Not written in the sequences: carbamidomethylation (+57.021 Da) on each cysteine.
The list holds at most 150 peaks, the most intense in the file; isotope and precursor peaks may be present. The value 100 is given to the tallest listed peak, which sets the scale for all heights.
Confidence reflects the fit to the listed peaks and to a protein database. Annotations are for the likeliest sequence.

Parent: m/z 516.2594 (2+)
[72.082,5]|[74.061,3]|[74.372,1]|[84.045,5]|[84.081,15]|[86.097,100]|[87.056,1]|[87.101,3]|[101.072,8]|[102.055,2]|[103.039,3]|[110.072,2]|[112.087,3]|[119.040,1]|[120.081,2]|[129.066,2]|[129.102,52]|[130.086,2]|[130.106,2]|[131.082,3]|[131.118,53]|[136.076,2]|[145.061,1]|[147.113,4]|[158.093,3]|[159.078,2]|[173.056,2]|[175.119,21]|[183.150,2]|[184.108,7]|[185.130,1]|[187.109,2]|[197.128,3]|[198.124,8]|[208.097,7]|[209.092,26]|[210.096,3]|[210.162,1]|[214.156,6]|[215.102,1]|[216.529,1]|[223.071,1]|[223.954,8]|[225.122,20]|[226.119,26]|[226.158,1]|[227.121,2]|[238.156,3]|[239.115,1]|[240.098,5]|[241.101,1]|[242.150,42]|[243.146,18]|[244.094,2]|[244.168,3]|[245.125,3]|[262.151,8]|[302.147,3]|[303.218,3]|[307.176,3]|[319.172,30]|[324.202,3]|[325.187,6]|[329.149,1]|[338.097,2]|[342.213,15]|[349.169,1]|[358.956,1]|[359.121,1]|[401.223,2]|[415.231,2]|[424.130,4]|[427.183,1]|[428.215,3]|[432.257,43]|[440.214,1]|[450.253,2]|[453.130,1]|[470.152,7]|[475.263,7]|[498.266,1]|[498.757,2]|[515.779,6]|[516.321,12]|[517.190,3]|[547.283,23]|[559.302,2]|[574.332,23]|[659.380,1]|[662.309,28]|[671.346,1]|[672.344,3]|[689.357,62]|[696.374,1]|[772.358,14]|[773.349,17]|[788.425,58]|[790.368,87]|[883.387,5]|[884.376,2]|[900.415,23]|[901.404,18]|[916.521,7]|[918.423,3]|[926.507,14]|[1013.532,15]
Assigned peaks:
  175.119 y1+
  262.151 y2+
  319.172 y3+
  432.257 y4+
  547.283 y5+
  662.309 y6+
  790.368 y7+
  918.423 y8+
  242.150 b2+
  158.093 y1-NH3+
  245.125 y2-NH3+
  302.147 y3-NH3+
  415.231 y4-NH3+
  772.358 y7-H2O+
  773.349 y7-NH3+
  900.415 y8-H2O+
  901.404 y8-NH3+
  225.122 b2-NH3+
  214.156 a2+
  342.213 a3+
  145.061 int GS
  244.094 int QD
  359.121 int QDD
  84.045 Imm-Q-NH3
  86.097 Imm-L/I
  101.072 Imm-Q
  112.087 Imm-R-NH3
  87.101 Imm-L/I M+1
Best candidate: LQQDDIGSR - firm
Modifications: none
Molecular formula: C41H70N14O17
Mass error: -0.1 ppm
Share of listed intensity explained: 49%
Bonds covered: 8 of 8
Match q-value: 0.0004
Protein: Nucleolar protein 56 (NOP56, Q12460)
Protein positions: 22-30
Neutral mass: 1030.504 Da

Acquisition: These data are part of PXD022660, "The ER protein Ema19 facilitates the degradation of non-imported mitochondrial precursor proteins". The study's record names Chlamydomonas reinhardtii and Saccharomyces cerevisiae. Enzyme used for proteolysis: trypsin. The spectra were recorded on Q Exactive HF. These are deconvoluted peaks, so an ion of higher charge, the precursor included, can appear at its 1+ m/z.